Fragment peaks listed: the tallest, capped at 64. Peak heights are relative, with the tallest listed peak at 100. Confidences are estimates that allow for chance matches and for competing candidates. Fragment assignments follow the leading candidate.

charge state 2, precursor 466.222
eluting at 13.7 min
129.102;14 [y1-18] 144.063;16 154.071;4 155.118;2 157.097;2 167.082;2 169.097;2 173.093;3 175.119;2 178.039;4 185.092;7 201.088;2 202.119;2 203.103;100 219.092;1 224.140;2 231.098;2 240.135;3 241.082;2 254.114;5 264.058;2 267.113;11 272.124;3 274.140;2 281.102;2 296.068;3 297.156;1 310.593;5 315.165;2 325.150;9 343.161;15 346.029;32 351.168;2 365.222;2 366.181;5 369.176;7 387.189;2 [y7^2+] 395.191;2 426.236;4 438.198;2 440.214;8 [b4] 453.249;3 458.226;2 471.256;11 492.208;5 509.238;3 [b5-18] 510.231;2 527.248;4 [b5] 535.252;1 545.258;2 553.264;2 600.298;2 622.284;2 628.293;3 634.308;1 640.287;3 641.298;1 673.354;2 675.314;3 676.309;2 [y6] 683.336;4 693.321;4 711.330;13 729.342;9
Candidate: [Carbamidomethyl]-TPPSSEEK
Est. probability: 0.40
Other possibilities: something unlisted (0.60)

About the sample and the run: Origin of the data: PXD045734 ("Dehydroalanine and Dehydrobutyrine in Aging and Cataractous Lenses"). Source organism: Homo sapiens. Sample details: material: lens fiber cells; extract: urea-insoluble fraction. The digestion used trypsin. Fragmentation by HCD; spectra measured on Q Exactive.